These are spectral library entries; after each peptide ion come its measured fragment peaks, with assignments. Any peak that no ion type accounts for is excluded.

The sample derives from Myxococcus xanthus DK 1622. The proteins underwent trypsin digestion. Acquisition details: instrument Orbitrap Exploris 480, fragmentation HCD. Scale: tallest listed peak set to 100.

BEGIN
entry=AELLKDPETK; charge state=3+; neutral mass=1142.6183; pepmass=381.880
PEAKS
- {314.172, 8.19} b3
- {328.153, 6.07} int(PET)
- {350.680, 7.83} y6-NH3^2
- {357.214, 14.81} int(LKD)
- {359.193, 32.49} y6^2
- {377.199, 8.56} y3
- {415.734, 35.34} y7^2
- {456.247, 12.02} y4-H2O
- {470.223, 6.03} int(KDPE)
- {470.299, 19.82} int(LLKD)
- {472.277, 42.70} y8^2
- {474.257, 100.00} y4
- {527.790, 19.09} y9-H2O^2
- {536.793, 10.22} y9^2
- {571.272, 7.60} y5-H2O
- {589.284, 30.83} y5
- {717.378, 69.93} y6
- {830.468, 15.11} y7
END
Confidence in the match: 99%

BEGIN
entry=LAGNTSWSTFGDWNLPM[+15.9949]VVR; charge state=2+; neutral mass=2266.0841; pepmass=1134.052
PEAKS
- {273.120, 3.63} int(GNT)
- {274.188, 10.50} y2
- {344.160, 4.99} int(AGNT)
- {356.195, 9.17} b4
- {439.228, 5.68} b5-H2O
- {440.223, 4.71} b5-NH3
- {457.240, 7.24} b5
- {526.265, 10.36} b6-H2O
- {527.247, 7.41} b6-NH3
- {553.350, 25.85} y5-CH4SO
- {617.345, 100.00} y5
- {666.432, 6.30} y6-CH4SO
- {712.343, 13.61} b7-H2O
- {713.326, 10.79} b7-NH3
- {730.421, 13.16} y6
- {780.477, 7.18} y7-CH4SO
- {799.379, 7.37} b8-H2O
- {844.469, 14.93} y7
- {900.421, 5.54} b9-H2O
- {1030.548, 22.23} y8
- {1145.582, 12.40} y9
- {1202.602, 51.86} y10
- {1285.675, 15.45} y11-CH4SO
- {1349.664, 27.76} y11
- {1450.721, 27.32} y12
- {1473.750, 25.66} y13-CH4SO
- {1519.686, 5.08} b14-H2O
- {1520.736, 5.41} y13-NH3
- {1537.746, 53.37} y13
- {1650.767, 6.72} b15
- {1659.841, 9.36} y14-CH4SO
- {1723.834, 26.07} y14
- {1810.870, 16.04} y15
- {1911.916, 5.40} y16
- {1912.911, 7.67} y16 isotope
END
Confidence in the match: 99%